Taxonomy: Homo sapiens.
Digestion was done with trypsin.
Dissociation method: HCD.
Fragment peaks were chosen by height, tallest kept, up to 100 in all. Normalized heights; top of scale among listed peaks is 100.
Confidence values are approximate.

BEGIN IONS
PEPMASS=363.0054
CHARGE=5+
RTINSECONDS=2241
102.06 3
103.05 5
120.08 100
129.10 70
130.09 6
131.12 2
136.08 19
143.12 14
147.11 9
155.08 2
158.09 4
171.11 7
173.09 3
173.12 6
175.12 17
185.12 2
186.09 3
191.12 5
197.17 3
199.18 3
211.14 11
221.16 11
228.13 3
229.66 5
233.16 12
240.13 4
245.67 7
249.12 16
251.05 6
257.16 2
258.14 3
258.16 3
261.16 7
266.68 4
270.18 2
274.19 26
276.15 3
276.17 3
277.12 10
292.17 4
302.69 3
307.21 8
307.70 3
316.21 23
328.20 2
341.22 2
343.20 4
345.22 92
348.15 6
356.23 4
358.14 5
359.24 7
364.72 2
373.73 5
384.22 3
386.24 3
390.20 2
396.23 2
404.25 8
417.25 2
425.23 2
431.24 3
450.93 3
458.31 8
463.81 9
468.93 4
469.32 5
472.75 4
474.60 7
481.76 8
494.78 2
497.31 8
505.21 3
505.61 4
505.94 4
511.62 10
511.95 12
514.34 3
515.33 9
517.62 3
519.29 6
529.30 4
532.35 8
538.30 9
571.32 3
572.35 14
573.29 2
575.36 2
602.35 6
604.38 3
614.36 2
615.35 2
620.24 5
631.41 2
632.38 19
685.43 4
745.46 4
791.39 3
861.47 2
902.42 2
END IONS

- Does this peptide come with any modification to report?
  No modifications to list.

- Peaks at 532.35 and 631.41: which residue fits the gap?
  The step is 99.06; valine (V) has residue mass 99.07 and matches it.

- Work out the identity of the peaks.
  y1 +K at 147.11 | y2 +E at 276.15 | y3 +K at 404.25 | y4 +K at 532.35 | y4(2+) at 266.68 | y5 +V at 631.41 | y5(2+) at 316.21 | y5(3+) at 211.14 | y6(2+) +D at 373.73 | y7 +D at 861.47 | y7(2+) at 431.24 | y8(2+) +T at 481.76 | y9(2+) +L at 538.30 | y10(2+) +K at 602.35 | y11(3+) +F at 450.93 | y12(3+) +A at 474.60 | y13(3+) +E at 517.62 | b2 +IF at 261.16 | b3 +E at 390.20 | y1-H2O at 129.10 | y1-NH3 at 130.09 | y2-H2O at 258.14 | y3-H2O at 386.24 | y4-H2O at 514.34 | y4-NH3(2+) at 258.16 | y5-H2O(2+) at 307.21 | y5-NH3(2+) at 307.70 | y6-H2O(2+) at 364.72 | y8-H2O(2+) at 472.75 | y9-H2O(2+) at 529.30 | a2 at 233.16 | int. FEA at 348.15 | E immonium at 102.06 | F immonium at 120.08

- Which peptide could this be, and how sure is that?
  - IFEAFKLTDDVKKEK: 0.99
Apparently also in the isolation window: YKLLGGLAVR, charge 3, m/z 363.90; its peaks: y1 at 175.12 | y2 at 274.19 | b2 at 292.17 | y3 at 345.22 | y4 at 458.31 | y5 at 515.33 | y6 at 572.35 | b5 at 575.36 | b6 at 632.38 | y7 at 685.43 | b7 at 745.46